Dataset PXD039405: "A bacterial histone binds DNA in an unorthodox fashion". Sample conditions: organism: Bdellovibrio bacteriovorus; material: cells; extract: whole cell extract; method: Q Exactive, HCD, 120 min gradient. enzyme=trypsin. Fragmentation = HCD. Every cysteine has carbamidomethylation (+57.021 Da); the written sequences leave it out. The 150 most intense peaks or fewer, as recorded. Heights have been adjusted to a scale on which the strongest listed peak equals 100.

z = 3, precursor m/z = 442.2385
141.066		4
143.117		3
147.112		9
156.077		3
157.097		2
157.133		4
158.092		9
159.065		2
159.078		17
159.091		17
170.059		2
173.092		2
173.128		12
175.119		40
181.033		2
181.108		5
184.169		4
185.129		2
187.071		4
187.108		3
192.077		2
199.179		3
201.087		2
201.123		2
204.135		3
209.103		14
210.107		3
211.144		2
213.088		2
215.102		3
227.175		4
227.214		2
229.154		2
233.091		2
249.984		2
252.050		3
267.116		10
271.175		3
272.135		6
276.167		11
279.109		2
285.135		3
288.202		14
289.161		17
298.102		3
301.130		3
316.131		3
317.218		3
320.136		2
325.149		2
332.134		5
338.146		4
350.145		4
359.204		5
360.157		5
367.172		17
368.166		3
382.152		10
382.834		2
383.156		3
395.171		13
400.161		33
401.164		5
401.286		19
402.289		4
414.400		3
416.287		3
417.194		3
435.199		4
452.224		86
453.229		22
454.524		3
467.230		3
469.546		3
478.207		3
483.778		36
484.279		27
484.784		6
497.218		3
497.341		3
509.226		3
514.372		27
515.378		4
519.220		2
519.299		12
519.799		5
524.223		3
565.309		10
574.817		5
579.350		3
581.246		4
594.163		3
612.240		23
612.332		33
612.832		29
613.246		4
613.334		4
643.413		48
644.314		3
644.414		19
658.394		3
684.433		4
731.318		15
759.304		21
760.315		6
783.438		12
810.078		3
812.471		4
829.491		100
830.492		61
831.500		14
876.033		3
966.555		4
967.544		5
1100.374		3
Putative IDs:
1) TGEAHWEILLR (99%)
PTMs: none; Monoisotopic mass: 1323.6935 Da; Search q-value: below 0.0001; Order not shown by the fragments: none
Peak labels:
b2-H2O 141.066
y1-NH3 158.092
b2 159.078
imm W 159.091
internal-EA-CO 173.092
y1 175.119
internal-AH-CO 181.108
internal-GE 187.071
internal-IL-CO 199.179
internal-EA 201.087
internal-AH 209.103
internal-AH 13C 210.107
internal-IL 227.175
y2-NH3 271.175
y2 288.202
internal-WE 316.131
internal-EAH-H2O 320.136
internal-EAH 338.146
internal-GEAH 395.171
y3 401.286
y3 13C 402.289
b5-H2O 478.207
y7(2+) 483.778
y7(2+) 13C 484.279
y7(2+) 13C2 484.784
y4-NH3 497.341
y4 514.372
y4 13C 515.378
y8(2+) 519.299
y8(2+) 13C 519.799
internal-EAHW 524.223
y9-H2O(2+) 574.817
y10(2+) 612.332
y10(2+) 13C 612.832
y10(2+) 13C2 613.334
y5 643.413
y5 13C 644.414
y6-NH3 812.471
y6 829.491
y6 13C 830.492
y6 13C2 831.500
y7 966.555
Likely also present: VGFYVLGK (2+), giving y1 147.112, b2 157.097, y2 204.135, y3 317.218, y4 416.287, b4 467.230, y5 579.350, y7 783.438